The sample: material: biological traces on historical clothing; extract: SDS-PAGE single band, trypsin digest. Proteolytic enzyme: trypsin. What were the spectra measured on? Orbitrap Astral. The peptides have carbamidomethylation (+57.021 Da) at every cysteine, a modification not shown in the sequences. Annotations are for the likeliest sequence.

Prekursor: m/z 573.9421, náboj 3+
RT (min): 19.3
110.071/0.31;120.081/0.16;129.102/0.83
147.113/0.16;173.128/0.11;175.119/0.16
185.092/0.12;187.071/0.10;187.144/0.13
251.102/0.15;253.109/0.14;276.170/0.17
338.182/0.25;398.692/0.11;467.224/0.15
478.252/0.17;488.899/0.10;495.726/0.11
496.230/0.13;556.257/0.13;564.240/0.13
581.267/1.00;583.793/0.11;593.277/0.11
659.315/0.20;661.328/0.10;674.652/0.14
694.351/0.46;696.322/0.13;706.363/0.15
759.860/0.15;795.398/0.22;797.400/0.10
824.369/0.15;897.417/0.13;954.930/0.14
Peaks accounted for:
  175.119 y1+ +R
  338.182 y2+ +Y
  467.224 y3+ +E
  581.267 y4+ +N
  694.351 y5+ +L
  795.398 y6+ +T
  187.071 b2+ +GE
  824.369 b8+
  564.240 y4-NH3+
  110.071 immonium H
Candidate: GELHCVGATTLNEYR, probability 0.99
Calculated mass: 1718.8046 Da
Mass error: -0.1 ppm
Matched intensity: 41%
Precursor neutral mass: 1718.804 Da
Residues the ladder does not order: G1-E2, L3-A8